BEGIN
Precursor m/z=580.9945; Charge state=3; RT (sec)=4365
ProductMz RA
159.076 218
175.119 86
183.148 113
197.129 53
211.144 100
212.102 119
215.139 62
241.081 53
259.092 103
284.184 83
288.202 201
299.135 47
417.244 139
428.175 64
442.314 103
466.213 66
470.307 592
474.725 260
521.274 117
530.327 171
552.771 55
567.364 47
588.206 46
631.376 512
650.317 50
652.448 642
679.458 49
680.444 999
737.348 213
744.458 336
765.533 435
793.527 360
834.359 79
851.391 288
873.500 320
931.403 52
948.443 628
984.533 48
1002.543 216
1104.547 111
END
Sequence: RLTVPILPNSEC[+57.0215]TLK - very high
Chemical formula: C76H133N21O23S; Theoretical neutral mass: 1739.9604 Da; Cleavages seen: 8 of 14; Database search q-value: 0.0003; Protein match: Coagulation factor VIIi (f7i, A0ABM3D8P3); Protein positions: 343-357; Protein's organism: Salmo salar; Order not fixed by the main ion series: R1-V4, C12-K15
Assignments:
183.148	internal PI-28
197.129	internal VP
211.144	internal PI
212.102	internal PN
215.139	internal LT
284.184	b5(2+)
299.135	internal PNS
428.175	internal PNSE
442.314	a4
466.213	y8-17(2+)
470.307	b4
474.725	y8(2+)
521.274	y4
567.364	b5
588.206	internal PNSEC[+57.0215]
650.317	y5
652.448	a6
680.444	b6
737.348	y6
765.533	a7
793.527	b7
834.359	y7-17
851.391	y7
948.443	y8
Looks chimeric with: SAEELTLELR/2 at m/z 580.81, with b2 159.076, y1 175.119, y2 288.202, y3 417.244, y4 530.327, y5 631.376, y6 744.458, y7 873.500, y8 1002.543

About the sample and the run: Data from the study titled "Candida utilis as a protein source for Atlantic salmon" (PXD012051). Sample origin: Salmo salar. Conditions of this sample: material: blood plasma. Protein cleavage by trypsin. Instrument of acquisition: Q Exactive.